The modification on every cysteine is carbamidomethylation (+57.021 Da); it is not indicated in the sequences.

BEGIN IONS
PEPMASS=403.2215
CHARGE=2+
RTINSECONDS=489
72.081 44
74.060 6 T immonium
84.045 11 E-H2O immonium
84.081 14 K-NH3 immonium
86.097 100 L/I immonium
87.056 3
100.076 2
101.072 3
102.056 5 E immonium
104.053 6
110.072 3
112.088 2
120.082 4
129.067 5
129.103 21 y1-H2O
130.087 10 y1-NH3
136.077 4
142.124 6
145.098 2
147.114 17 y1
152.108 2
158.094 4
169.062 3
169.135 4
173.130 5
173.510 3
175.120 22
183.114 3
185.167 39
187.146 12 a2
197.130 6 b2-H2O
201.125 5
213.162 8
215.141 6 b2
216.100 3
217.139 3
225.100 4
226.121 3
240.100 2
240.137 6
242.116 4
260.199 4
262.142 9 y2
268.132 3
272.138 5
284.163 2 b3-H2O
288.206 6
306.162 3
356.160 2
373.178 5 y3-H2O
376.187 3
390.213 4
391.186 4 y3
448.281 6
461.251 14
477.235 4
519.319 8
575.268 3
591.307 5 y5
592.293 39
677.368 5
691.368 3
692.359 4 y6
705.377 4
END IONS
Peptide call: LTSIEDK (confident)
PTMs: none
Monoisotopic mass: 804.4229 Da
Precursor error: +6.9 ppm
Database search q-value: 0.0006
Precursor neutral mass: 804.428 Da
Order not shown by the fragments: S3-I4

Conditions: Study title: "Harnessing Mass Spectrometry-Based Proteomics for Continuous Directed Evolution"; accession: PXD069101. Sample organism: Saccharomyces cerevisiae. Yeast OrthoRep populations carrying the Arabidopsis methionine synthases AtMS1 or AtMS2 were continuously evolved under rising selenomethionine in methionine-free medium. Label-free untargeted proteomics compared evolved with unevolved (starter) populations of each enzyme to assess target enzyme abundance and host methionine metabolic adaptation. Recorded for this sample: method: nano C18 LC, Orbitrap Fusion DDA, label-free. Digestion of the proteins employed trypsin. Ions fragmented via HCD.